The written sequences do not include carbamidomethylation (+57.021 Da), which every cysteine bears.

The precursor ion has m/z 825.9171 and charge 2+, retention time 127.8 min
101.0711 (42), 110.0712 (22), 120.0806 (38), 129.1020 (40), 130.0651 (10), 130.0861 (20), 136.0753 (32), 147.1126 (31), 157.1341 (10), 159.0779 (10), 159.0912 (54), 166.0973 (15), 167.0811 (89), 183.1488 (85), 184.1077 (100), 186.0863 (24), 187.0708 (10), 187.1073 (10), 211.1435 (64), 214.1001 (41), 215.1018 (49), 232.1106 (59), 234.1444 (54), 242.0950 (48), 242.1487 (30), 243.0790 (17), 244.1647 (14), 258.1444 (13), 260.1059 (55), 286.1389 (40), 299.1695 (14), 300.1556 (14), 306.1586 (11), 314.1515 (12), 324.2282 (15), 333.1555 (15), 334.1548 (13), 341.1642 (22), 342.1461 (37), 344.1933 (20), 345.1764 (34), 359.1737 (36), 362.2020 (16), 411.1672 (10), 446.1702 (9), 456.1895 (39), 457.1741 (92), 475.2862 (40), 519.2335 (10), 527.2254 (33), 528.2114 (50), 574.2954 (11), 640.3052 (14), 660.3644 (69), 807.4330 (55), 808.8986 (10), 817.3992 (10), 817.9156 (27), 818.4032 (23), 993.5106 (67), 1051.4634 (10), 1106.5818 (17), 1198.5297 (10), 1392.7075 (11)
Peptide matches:
* QMVDAIWFGQLQSK (99%)
Chemical formula: C75H115N19O21S; Explained intensity: 67%; Cleavages seen: 9 of 13; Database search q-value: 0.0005; Observed mass: 1649.820 Da; Order not fixed by the main ion series: Q1-M2, D4-I6, G9-Q10
Assigned peaks: 101.0711: a1, 120.0806: Imm-F, 129.1020: y1-H2O, 130.0861: y1-NH3, 147.1126: y1, 159.0912: Imm-W, 186.0863: GQ internal, 187.0708: DA internal, 187.1073: VD-CO internal, 215.1018: VD internal, 232.1106: a2, 234.1444: y2, 242.0950: b2-H2O, 242.1487: QL internal, 243.0790: b2-NH3, 260.1059: b2, 286.1389: VDA internal, 299.1695: GQL internal, 300.1556: DAI internal, 306.1586: WF-CO internal, 333.1555: FGQ internal, 334.1548: WF internal, 341.1642: b3-H2O, 342.1461: b3-NH3, 344.1933: y3-H2O, 345.1764: y3-NH3, 359.1737: b3, 362.2020: y3, 456.1895: b4-H2O, 457.1741: b4-NH3, 475.2862: y4, 519.2335: WFGQ internal, 527.2254: b5-H2O, 528.2114: b5-NH3, 640.3052: b6-H2O, 660.3644: y6, 807.4330: y7, 817.3992: parent-NH3(2+), 993.5106: y8

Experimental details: Proteins were digested with trypsin. MS2 spectra: HCD, acquired on Q Exactive.